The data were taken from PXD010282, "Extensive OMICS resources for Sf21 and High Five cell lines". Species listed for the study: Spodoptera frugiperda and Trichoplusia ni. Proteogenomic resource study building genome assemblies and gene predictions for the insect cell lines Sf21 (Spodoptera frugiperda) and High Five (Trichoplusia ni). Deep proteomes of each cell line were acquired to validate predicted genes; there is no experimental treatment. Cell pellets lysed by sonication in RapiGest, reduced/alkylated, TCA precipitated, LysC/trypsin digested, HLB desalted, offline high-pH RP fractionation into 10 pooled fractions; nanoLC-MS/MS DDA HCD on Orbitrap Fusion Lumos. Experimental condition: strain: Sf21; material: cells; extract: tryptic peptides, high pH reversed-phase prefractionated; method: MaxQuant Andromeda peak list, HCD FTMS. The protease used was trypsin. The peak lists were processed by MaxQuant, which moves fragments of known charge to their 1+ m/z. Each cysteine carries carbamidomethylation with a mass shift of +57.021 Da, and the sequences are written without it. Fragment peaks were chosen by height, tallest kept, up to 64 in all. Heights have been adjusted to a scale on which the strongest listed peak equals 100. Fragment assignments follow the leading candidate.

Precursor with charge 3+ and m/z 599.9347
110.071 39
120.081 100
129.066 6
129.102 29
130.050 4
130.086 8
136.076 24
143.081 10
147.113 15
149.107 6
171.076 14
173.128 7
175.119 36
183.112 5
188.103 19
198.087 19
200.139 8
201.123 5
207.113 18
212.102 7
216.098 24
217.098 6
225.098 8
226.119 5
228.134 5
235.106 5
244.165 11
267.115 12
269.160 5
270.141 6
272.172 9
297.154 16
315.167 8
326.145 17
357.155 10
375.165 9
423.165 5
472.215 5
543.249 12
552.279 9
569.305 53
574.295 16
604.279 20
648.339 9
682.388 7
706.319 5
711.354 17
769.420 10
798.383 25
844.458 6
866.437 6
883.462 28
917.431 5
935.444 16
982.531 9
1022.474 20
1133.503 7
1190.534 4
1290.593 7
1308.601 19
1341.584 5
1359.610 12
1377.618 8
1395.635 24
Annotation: 175.119 -> y1 +R | 574.295 -> y5 | 711.354 -> y6 +H | 798.383 -> y7 +S | 935.444 -> y8 +H | 1022.474 -> y9 +S | 604.279 -> y11++ +GQ | 1308.601 -> y12 +T | 1395.635 -> y13 +S | 917.431 -> y8-H2O | 1133.503 -> y10-NH3 | 1190.534 -> y11-NH3 | 1290.593 -> y12-H2O | 1377.618 -> y13-H2O | 188.103 -> int QS-CO | 198.087 -> int QS-H2O | 200.139 -> int NL-CO | 207.113 -> int SF-CO | 216.098 -> int QS | 217.098 -> int SF-H2O | 225.098 -> int SH | 228.134 -> int NL | 235.106 -> int SF | 110.071 -> H immonium | 120.081 -> F immonium
Possible peptides:
- [-17.0265]-QGSFSTGQSHSHGNLDR (very strong, 99%)
Modified residues: cyclisation to pyroglutamate on the N-terminus
Chemical formula: C73H108N26O28
Explained intensity: 53%
Bond coverage: 9 of 16
Measured neutral mass: 1796.782 Da